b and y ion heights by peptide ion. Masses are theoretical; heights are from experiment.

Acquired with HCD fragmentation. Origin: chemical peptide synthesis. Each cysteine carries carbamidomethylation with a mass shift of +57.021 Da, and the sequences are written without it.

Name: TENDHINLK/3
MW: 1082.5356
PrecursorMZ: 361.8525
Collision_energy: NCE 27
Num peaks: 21
147.113 791 y1+
231.098 263 b2+
244.166 14 y4++
260.197 341 y2+
299.117 25 b5++
312.695 560 y5++
345.140 10 b3+
355.659 5 b6++
370.208 422 y6++
374.240 562 y3+
412.680 28 b7++
427.230 999 y7++
460.167 36 b4+
487.324 578 y4+
491.751 650 y8++
597.226 52 b5+
624.383 309 y5+
710.310 24 b6+
739.410 144 y6+
824.353 41 b7+
853.453 34 y7+

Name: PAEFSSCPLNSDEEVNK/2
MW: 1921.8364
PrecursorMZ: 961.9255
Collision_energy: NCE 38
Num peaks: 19
147.113 125 y1+
169.097 833 b2+
261.156 438 y2+
298.140 999 b3+
360.224 190 y3+
445.208 219 b4+
489.267 88 y4+
532.240 121 b5+
618.309 182 y5+
733.336 83 y6+
779.303 38 b7+
820.368 163 y7+
934.411 186 y8+
1047.495 61 y9+
1144.548 407 y10+
1304.579 65 y11+
1305.542 36 b12+
1391.611 32 y12+
1478.643 57 y13+

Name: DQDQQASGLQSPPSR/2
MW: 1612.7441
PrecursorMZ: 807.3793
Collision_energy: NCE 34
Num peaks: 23
175.119 79 y1+
244.093 480 b2+
262.151 25 y2+
359.120 219 b3+
359.204 123 y3+
456.257 999 y4+
487.178 135 b4+
543.289 449 y5+
615.237 90 b5+
628.323 6 y12++
671.347 233 y6+
686.274 71 b6+
773.306 15 b7+
784.431 77 y7+
830.328 16 b8+
841.453 314 y8+
928.485 504 y9+
943.412 18 b9+
999.522 474 y10+
1127.580 198 y11+
1158.502 6 b11+
1255.639 41 y12+
1370.666 47 y13+

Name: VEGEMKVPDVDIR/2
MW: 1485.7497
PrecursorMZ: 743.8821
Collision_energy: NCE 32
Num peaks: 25
175.119 96 y1+
229.118 144 b2+
286.140 79 b3+
288.203 999 y2+
403.230 22 y3+
415.182 150 b4+
502.298 179 y4+
536.795 14 y9++
546.223 68 b5+
600.284 12 b11++
601.316 7 y10++
617.325 23 y5+
629.827 129 y11++
674.318 144 b6+
694.348 82 y12++
714.378 987 y6+
773.386 370 b7+
813.446 408 y7+
941.541 256 y8+
985.466 42 b9+
1072.582 153 y9+
1084.534 25 b10+
1199.561 102 b11+
1201.625 12 y10+
1258.646 89 y11+

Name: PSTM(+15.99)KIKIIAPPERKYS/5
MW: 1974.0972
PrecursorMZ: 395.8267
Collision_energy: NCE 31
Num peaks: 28
106.050 97 y1+
185.092 76 b2+
199.108 17 y3++
269.113 29 y2+
277.158 17 y4++
286.140 28 b3+
292.824 51 y7+++
337.681 89 b6++
343.544 10 b9+++
390.206 465 y6++
397.208 46 y3+
401.728 85 b7++
433.175 33 b4+
434.591 11 y11+++
438.732 999 y7++
458.270 102 b8++
472.285 12 y12+++
474.251 161 y8++
514.812 21 b9++
530.793 16 y9++
550.331 40 b10++
553.309 43 y4+
561.270 37 b5+
674.354 61 b6+
682.352 65 y5+
779.405 549 y6+
876.457 75 y7+
947.495 15 y8+